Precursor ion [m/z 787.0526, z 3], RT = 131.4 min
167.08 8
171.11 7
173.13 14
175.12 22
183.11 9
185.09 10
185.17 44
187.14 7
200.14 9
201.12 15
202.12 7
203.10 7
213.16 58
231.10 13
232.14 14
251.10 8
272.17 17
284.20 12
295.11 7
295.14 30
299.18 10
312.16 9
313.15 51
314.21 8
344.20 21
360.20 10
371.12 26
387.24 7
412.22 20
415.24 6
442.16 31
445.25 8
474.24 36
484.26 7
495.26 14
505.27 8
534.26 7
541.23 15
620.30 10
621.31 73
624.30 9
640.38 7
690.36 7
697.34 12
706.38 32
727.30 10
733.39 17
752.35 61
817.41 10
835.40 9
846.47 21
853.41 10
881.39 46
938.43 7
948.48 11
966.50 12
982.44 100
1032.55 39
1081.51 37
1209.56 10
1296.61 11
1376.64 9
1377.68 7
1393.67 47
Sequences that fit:
1. VLMASTSYLPSQVTEMFNQGR (confident)
Elemental formula: C102H163N27O33S2 | Theoretical neutral mass: 2358.1348 Da | Bonds covered: 17 of 20 | Protein match: WD repeat domain phosphoinositide-interacting protein 2 (Wipi2, Q80W47) | Protein positions: 280-300 | Order not shown by the fragments: V1-L2, S5-S7
Explained peaks: int(PS-H2O) (167.08), int(VT-CO) (173.13), y1 (175.12), int(VT-H2O) (183.11), int(PS) (185.09), a2 (185.17), int(VT) (201.12), int(TE-CO) (203.10), b2 (213.16), int(TE) (231.10), y2 (232.14), int(SY) (251.10), int(PSQ-H2O) (295.14), int(PSQ) (313.15), b3 (344.20), y3 (360.20), a4 (387.24), int(PSQV) (412.22), b4 (415.24), y4 (474.24), b5-H2O (484.26), y5 (621.31), b7 (690.36), y12 2+ (697.34), y6 (752.35), y14 2+ (835.40), b8 (853.41), y7 (881.39), b9-H2O (948.48), b9 (966.50), y8 (982.44), y9 (1081.51), y10 (1209.56), y11 (1296.61), y12-NH3 (1376.64), y12 (1393.67)

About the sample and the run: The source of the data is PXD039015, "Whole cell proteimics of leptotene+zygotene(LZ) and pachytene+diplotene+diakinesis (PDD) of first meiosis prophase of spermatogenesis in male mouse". The biological source of the sample is Mus musculus. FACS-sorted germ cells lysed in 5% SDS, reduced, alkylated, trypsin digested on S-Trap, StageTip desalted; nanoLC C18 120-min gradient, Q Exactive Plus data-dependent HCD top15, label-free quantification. Peptides were generated by digestion with trypsin. Fragmentation: HCD; instrument: Q Exactive Plus.